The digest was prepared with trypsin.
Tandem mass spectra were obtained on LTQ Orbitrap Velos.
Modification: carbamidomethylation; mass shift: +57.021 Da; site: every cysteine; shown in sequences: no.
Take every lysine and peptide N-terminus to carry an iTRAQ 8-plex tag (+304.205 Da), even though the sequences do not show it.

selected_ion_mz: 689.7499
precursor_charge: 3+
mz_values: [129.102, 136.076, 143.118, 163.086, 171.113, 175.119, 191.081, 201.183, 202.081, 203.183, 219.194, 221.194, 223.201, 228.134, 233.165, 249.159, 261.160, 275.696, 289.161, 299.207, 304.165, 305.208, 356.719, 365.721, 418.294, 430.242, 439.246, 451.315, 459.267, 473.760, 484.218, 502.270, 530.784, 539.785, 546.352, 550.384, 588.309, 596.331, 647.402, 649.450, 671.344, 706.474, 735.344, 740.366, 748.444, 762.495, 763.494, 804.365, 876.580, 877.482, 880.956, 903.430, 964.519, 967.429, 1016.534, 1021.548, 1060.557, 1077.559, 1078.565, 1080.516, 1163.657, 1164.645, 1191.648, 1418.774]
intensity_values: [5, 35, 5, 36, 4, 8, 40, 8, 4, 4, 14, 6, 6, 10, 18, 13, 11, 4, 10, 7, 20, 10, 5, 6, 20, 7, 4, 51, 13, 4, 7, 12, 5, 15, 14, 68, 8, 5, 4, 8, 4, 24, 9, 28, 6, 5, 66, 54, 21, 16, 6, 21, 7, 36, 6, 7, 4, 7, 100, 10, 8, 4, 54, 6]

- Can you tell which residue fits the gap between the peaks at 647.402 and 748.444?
  They sit 101.042 apart, and that matches threonine (T) (residue mass 101.048).

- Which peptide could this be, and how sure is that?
  LQTTESGGILGGVVK (confidence 0.99)

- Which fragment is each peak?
  451.315 = y1 | 550.384 = y2 | 275.696 = y2++ | 649.450 = y3 | 706.474 = y4 | 763.494 = y5 | 876.580 = y6 | 418.294 = b1 | 546.352 = b2 | 647.402 = b3 | 748.444 = b4 | 877.482 = b5 | 964.519 = b6 | 1021.548 = b7 | 1078.565 = b8 | 1191.648 = b9 | 1418.774 = b12 | 1060.557 = b8-H2O | 1163.657 = a9 | 143.118 = internal GI-CO | 171.113 = internal GI | 202.081 = internal SGG | 228.134 = internal GGI

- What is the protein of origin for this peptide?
  Uncharacterized protein (PTTT1_LOCUS33280, A0A8J9T042), residues 107 to 121.

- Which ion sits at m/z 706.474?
  m/z 706.474, ion y4, the last 4 residues (GVVK), charge 1+.